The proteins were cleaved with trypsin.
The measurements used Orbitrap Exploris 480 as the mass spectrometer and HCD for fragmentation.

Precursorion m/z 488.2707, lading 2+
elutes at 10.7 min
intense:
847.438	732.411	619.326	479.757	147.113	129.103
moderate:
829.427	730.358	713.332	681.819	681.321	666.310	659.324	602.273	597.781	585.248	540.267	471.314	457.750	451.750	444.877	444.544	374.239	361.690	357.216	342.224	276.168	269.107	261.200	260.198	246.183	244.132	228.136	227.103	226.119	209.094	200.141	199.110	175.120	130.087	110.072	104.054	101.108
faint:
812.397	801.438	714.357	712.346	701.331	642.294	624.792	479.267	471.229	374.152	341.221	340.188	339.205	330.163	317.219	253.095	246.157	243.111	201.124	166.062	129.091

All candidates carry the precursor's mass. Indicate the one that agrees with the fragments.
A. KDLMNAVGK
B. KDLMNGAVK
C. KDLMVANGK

Answer: B
b and y ions that find a matching peak: 8 for A, 13 for B and 7 for C.

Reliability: 0.99
Annotation: 101.108 -> a1 | 104.054 -> M immonium | 129.103 -> y1-H2O | 130.087 -> y1-NH3 | 147.113 -> y1 | 226.119 -> b2-H2O | 227.103 -> b2-NH3 | 228.136 -> int(GAV) | 243.111 -> int(NGA) | 244.132 -> b2 | 246.183 -> y2 | 317.219 -> y3 | 330.163 -> b6++ | 339.205 -> b3-H2O | 340.188 -> b3-NH3 | 357.216 -> b3 | 374.152 -> int(MNGA) | 374.239 -> y4 | 471.229 -> b4-NH3 | 479.267 -> precursor-H2O++ | 479.757 -> precursor-NH3++ | 619.326 -> y6 | 642.294 -> b6-NH3 | 659.324 -> b6 | 712.346 -> b7-H2O | 713.332 -> b7-NH3 | 730.358 -> b7 | 732.411 -> y7 | 812.397 -> b8-NH3 | 829.427 -> b8 | 847.438 -> y8